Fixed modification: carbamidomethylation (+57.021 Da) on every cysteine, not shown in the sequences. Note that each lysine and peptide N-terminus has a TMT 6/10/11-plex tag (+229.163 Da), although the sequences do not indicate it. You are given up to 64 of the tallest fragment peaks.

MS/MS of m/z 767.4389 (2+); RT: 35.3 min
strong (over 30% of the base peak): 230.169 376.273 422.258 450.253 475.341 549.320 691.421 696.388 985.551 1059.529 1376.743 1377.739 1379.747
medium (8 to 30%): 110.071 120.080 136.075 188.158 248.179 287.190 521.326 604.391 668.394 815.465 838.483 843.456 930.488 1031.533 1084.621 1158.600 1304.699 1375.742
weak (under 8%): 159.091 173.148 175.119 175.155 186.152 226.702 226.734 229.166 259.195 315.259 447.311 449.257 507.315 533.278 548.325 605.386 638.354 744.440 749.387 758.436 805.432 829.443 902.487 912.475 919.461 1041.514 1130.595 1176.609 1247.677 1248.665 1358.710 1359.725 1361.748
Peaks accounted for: 376.273 [y1] | 475.341 [y2] | 691.421 [y4] | 838.483 [y5] | 985.551 [y6] | 1084.621 [y7] | 1247.677 [y8] | 287.190 [b1] | 450.253 [b2] | 549.320 [b3] | 696.388 [b4] | 843.456 [b5] | 930.488 [b6] | 1059.529 [b7] | 1158.600 [b8] | 912.475 [b6-H2O] | 1041.514 [b7-H2O] | 259.195 [a1] | 422.258 [a2] | 521.326 [a3] | 668.394 [a4] | 815.465 [a5] | 902.487 [a6] | 1031.533 [a7] | 1130.595 [a8] | 758.436 [prec-H2O 2+] | 120.080 [immonium F] | 136.075 [immonium Y] | 230.169 [whole tag] | 1248.665 [y8 M+1]
Candidate: GYVFFSEVK [almost certain]
Mods: only the fixed ones; Chemical formula: C69[13C]8H114N12[15N]2O18; Precursor mass error: -0.8 ppm; Bond coverage: 8 of 8; From protein: Tetrapyrrole-binding protein, chloroplastic (GUN4, Q9LX31); Position in protein: 116-124; Neutral mass: 1532.863 Da

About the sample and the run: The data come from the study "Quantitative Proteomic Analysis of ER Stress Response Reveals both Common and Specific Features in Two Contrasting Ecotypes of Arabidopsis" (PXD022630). Organism: Arabidopsis thaliana. The peptides result from digestion with trypsin. The spectra come from Q Exactive, and fragmentation was by HCD.